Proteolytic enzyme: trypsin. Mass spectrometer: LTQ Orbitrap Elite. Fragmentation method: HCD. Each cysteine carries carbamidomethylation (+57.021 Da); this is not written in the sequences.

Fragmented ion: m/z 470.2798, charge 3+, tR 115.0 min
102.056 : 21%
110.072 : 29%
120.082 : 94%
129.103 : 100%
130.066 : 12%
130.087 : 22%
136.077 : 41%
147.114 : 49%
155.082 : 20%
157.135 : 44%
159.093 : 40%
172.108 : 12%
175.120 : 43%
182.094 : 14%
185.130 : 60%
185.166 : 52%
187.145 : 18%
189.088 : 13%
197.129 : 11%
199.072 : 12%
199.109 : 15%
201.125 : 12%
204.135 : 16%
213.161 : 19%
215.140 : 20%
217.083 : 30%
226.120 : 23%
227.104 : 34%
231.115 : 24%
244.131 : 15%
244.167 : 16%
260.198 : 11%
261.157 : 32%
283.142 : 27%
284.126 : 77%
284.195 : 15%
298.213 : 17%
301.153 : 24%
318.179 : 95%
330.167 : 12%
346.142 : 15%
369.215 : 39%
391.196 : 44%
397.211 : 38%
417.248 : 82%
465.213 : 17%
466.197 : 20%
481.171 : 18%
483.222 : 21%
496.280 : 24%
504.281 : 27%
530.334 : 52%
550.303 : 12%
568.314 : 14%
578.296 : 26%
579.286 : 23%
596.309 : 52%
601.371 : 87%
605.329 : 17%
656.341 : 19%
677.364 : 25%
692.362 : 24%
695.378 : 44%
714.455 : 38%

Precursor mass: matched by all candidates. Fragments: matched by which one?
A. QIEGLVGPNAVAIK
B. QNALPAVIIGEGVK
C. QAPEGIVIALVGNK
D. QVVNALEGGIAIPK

C, peptide QAPEGIVIALVGNK. Matched b and y fragment ions: 2 for A, 1 for B, 10 for C and 2 for D.

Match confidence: 0.99
Fragment annotation: 102.056 = imm(E), 129.103 = y1-H2O, 130.087 = y1-NH3, 147.114 = y1, 172.108 = a2, 182.094 = b2-H2O, 244.131 = y2-NH3, 261.157 = y2, 284.126 = int(PEG), 298.213 = int(IAL), 301.153 = y3-NH3, 318.179 = y3, 397.211 = int(PEGI), 417.248 = y4, 465.213 = b5-H2O, 466.197 = b5-NH3, 483.222 = b5, 496.280 = int(PEGIV), 530.334 = y5, 568.314 = a6, 578.296 = b6-H2O, 579.286 = b6-NH3, 596.309 = b6, 601.371 = y6, 677.364 = b7-H2O, 695.378 = b7, 714.455 = y7